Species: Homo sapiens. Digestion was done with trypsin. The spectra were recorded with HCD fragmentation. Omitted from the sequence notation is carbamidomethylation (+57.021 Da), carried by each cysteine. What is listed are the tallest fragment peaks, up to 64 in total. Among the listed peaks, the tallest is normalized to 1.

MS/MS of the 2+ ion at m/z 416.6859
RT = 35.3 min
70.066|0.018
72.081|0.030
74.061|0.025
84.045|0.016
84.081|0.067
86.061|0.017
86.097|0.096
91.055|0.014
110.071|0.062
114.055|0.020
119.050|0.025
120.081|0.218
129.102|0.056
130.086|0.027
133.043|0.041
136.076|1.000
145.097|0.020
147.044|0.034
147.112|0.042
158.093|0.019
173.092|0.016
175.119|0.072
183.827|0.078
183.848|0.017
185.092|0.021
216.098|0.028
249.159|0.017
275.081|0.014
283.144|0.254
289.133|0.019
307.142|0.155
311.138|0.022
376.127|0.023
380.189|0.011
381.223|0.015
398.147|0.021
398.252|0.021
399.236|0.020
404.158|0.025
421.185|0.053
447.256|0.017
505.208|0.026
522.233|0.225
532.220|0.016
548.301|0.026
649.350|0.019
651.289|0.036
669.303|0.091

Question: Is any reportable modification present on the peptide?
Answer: Negative.

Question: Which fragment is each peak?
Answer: 136.076: imm(Y), 283.144: a2, 522.233: y4, 120.081: imm(F), 307.142: y2, 669.303: y5, 84.081: imm(K-17), 129.102: y1-18, 421.185: y3, 147.112: y1, 133.043: imm(C(cam)), 651.289: y5-18, 216.098: internal-TN, 130.086: y1-17, 505.208: y4-17, 404.158: y3-17, 74.061: imm(T), 376.127: internal-TNC, 311.138: b2, 289.133: y2-18, 275.081: internal-NC

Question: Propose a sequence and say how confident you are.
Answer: YFTNCK [99%]

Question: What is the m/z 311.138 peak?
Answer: Assignment for m/z 311.138: b2, i.e. the first 2 residues (YF), charge 1+.

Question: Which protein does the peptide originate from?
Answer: Transforming growth factor-beta-induced protein ig-h3 (TGFBI, Q15582), residues 61 to 66.

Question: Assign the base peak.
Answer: mz=136.076; ion=imm(Y); description=the immonium ion of tyrosine

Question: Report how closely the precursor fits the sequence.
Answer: Calculation gives m/z 416.6865, hence an error of -1.5 ppm.